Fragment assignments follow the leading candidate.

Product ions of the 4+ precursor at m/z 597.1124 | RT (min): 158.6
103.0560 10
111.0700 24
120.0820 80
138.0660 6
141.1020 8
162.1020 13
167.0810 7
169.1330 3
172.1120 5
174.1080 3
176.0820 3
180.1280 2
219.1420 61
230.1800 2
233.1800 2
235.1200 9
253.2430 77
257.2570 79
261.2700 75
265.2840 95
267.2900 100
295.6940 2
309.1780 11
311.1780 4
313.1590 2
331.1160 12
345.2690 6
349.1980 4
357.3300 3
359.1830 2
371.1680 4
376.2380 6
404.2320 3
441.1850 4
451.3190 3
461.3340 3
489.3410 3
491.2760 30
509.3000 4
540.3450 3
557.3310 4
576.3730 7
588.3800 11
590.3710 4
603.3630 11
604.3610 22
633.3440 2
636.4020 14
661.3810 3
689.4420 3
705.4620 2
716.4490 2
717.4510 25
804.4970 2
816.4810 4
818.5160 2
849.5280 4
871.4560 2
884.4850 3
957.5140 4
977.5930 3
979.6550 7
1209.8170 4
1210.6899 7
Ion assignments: 451.3190 = y1+ +K(+304.21) | 588.3800 = y2+ +H | 557.3310 = y6++ | 1210.6899 = y7+ +P | 404.2320 = y7+++ | 491.2760 = b2+ +(+304.21)-AD | 604.3610 = b3+ +L | 717.4510 = b4+ +L | 576.3730 = a3+ | 120.0820 = imm F
What it could be:
  (+304.21)-ADLLVFVIPHQFIHK(+304.21) | 0.30
  anything else | 0.70

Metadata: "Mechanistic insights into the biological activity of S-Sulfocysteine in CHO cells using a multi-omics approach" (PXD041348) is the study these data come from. Biological source: Cricetulus griseus. Protein digestion was performed with trypsin. Mass spectrometer used: timsTOF Pro.